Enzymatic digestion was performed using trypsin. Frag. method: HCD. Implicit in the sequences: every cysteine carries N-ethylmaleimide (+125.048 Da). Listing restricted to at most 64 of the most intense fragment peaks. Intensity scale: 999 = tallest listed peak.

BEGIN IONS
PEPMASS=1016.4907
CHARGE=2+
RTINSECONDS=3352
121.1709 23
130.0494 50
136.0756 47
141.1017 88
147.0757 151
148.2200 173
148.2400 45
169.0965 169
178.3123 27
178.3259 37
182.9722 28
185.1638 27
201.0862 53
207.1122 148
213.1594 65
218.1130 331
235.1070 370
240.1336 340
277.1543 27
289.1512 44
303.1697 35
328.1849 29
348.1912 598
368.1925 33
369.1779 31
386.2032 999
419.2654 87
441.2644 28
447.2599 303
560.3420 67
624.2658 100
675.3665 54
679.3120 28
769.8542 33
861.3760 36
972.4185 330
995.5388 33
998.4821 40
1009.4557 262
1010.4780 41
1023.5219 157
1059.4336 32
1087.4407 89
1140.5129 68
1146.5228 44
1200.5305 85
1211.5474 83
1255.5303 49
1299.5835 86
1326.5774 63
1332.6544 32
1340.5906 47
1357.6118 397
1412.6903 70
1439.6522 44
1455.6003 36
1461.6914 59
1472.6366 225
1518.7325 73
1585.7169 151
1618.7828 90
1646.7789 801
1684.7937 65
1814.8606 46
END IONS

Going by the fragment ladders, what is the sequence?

The precursor at m/z 1016.4907 with charge 2+ has a neutral mass of 2030.967 Da.

With water plus a proton (19.018) as the starting point, the y ladder from the C-terminus reads:
y1 147.0757: +128.0579 = Q
y2 218.1130: +71.0373 = A
y3 289.1512: +71.0382 = A
y4 386.2032: +97.0520 = P
y ion 1009.4557: +623.2525 = a stretch that the mass alone does not identify
y ion 1146.5228: +137.0671 = H
y ion 1357.6118: +211.0890 = maybe N + P; order not shown
y ion 1472.6366: +115.0248 = D
y ion 1585.7169: +113.0803 = L/I
y ion 1684.7937: +99.0768 = V
Step from the final y ion to the whole peptide (MH+): 347.18 = a stretch that the mass alone does not identify

b ladder, starting at 1.007 for a proton, read from the N-terminus:
b2 235.1070: +234.0997 = maybe A + Y, or F + S, or H + P; order not shown
b3 348.1912: +113.0842 = L/I
b4 447.2599: +99.0687 = V
b5 560.3420: +113.0821 = L/I
b6 675.3665: +115.0245 = D
b ion 1023.5219: +348.1554 = a stretch that the mass alone does not identify
b ion 1332.6544: +309.1325 = a stretch that the mass alone does not identify
b ion 1461.6914: +129.0370 = E
b ion 1518.7325: +57.0411 = G
b ion 1646.7789: +128.0464 = Q
b ion 1814.8606: +168.0817 = maybe A + P; order not shown
Spacing between the final b ion and MH+ minus water: 199.10 = maybe A + Q; order not shown

Sequence with mass gaps: [234.0997 Da]LVLD[211.0890 Da]H[309.1325 Da]EGQPAAQ. L is written for L/I.

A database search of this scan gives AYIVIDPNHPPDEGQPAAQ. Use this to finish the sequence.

234.0997 = AY (calculated 234.100)
211.0890 = PN (calculated 211.096)
309.1325 = PPD (calculated 309.132)
The peptide's calculated mass is 2030.970 Da.

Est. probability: 99%
Annotated peaks:
386.20 y4
1646.78 b15
348.19 b3
1357.61 y13
235.11 b2
240.13 PAA internal
218.11 y2
447.26 b4
1009.46 y10
1472.64 y14
169.10 PA internal
1023.52 b9
147.08 y1
1585.72 y15
207.11 a2
1618.78 a15
141.10 PA-CO internal
419.27 a4
1518.73 b14
560.34 b5
1684.79 y16
213.16 IV internal
1461.69 b13
675.37 b6
201.09 y2-NH3
130.05 y1-NH3
136.08 Y immonium
1340.59 y13-NH3
1814.86 b17
1146.52 y11
289.15 y3
1455.60 y14-NH3
368.19 y4-H2O
1332.65 b12
369.18 y4-NH3
328.18 VID internal
679.31 y13^2+
185.16 IV-CO internal
277.15 YI internal